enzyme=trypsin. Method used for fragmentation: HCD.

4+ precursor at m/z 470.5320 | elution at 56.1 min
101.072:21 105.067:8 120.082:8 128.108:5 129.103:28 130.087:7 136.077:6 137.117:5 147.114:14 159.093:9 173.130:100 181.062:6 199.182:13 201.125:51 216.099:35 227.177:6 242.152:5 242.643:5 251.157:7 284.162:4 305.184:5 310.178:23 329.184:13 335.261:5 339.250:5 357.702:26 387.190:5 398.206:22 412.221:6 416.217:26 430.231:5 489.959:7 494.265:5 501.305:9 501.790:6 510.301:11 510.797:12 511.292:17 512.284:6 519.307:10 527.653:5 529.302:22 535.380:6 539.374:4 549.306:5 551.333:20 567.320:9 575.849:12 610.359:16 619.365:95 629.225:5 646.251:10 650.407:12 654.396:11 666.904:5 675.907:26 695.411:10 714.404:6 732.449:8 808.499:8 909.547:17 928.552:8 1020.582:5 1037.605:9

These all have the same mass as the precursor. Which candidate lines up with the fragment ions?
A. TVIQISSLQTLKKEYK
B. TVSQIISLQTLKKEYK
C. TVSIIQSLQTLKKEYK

Choice B, TVSQIISLQTLKKEYK.

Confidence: almost certain
Fragment assignments: y1+ at 147.114 | y2+ at 310.178 | y4+ at 567.320 | y4++ at 284.162 | y5+ at 695.411 | y6+ at 808.499 | y7+ at 909.547 | y8+ at 1037.605 | y8++ at 519.307 | y9++ at 575.849 | y10++ at 619.365 | y11++ at 675.907 | y12++ at 732.449 | b2+ at 201.125 | b4+ at 416.217 | b5+ at 529.302 | y1-H2O+ at 129.103 | y1-NH3+ at 130.087 | y4-H2O+ at 549.306 | y8-NH3+ at 1020.582 | y8-H2O++ at 510.301 | y8-NH3++ at 510.797 | y10-H2O++ at 610.359 | y11-H2O++ at 666.904 | b4-H2O+ at 398.206 | b5-H2O+ at 511.292 | a2+ at 173.130 | a5+ at 501.305 | int(II-CO) at 199.182 | int(SQ) at 216.099 | int(II) at 227.177 | int(QI) at 242.152 | int(SQI) at 329.184 | int(SLQT) at 430.231 | imm. Q at 101.072 | imm. Y at 136.077